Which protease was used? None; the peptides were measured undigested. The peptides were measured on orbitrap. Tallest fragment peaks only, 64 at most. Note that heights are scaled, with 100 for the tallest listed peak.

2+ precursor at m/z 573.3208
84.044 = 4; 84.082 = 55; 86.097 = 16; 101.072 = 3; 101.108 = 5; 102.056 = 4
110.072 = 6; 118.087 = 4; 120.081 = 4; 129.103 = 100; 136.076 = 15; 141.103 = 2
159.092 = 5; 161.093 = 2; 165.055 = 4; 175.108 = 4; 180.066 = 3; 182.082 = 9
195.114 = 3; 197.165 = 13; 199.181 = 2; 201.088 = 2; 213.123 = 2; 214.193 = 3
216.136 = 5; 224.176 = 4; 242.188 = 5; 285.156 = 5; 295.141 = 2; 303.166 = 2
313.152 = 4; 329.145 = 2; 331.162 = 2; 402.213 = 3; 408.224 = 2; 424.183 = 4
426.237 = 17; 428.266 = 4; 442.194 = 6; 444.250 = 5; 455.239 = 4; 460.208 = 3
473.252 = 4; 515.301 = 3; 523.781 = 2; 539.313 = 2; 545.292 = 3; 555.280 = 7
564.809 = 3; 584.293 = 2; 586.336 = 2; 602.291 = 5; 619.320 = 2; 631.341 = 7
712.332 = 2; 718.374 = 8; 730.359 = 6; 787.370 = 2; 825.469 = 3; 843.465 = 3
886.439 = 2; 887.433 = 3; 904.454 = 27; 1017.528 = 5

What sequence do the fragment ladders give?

The neutral mass of the precursor (m/z 573.3208, 2+) is 1144.627 Da.

y series, read from the C-terminus, beginning at water plus a proton (19.018):
y1 118.087: +99.069 = V
y2 175.108: +57.021 = G
y3 303.166: +128.058 = Q
y 631.341: +328.175 = an unassigned stretch
y 718.374: +87.033 = S
y 904.454: +186.080 = W
y 1017.528: +113.074 = L/I
From the last y ion up to MH+: 128.11 = K

b ladder, read from the N-terminal end, beginning with a proton (1.007):
b2 242.188: +241.181 = a gap that fits K + L/I (order open)
b3 428.266: +186.078 = W
b4 515.301: +87.035 = S
b 843.465: +328.164 = an unassigned stretch
From the last b ion to the whole peptide (MH+, less water): 284.16 = a gap that fits Q + R (order open)

Sequence with mass gaps: KLWS<328.164>QGV. L stands for leucine or isoleucine, which have the same mass.

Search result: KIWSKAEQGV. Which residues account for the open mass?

Gap 328.164 -> KAE (328.175)
The peptide's calculated mass is 1144.624 Da.

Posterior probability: 0.99
Peak assignments:
* 84.082 = K-NH3 immonium
* 904.454 = y8
* 86.097 = L/I immonium
* 718.374 = y7
* 631.341 = y6
* 242.188 = b2
* 1017.528 = y9
* 285.156 = y3-H2O
* 101.108 = a1
* 159.092 = W immonium
* 473.252 = internal WSKA
* 428.266 = b3
* 84.044 = E-H2O immonium
* 224.176 = b2-H2O
* 102.056 = E immonium
* 118.087 = y1
* 175.108 = y2
* 887.433 = y8-NH3
* 101.072 = Q immonium
* 402.213 = internal WSK
* 214.193 = a2
* 825.469 = b7-H2O
* 564.809 = prec-NH3²⁺
* 515.301 = b4
* 843.465 = b7
* 886.439 = y8-H2O
* 329.145 = internal AEQ
* 303.166 = y3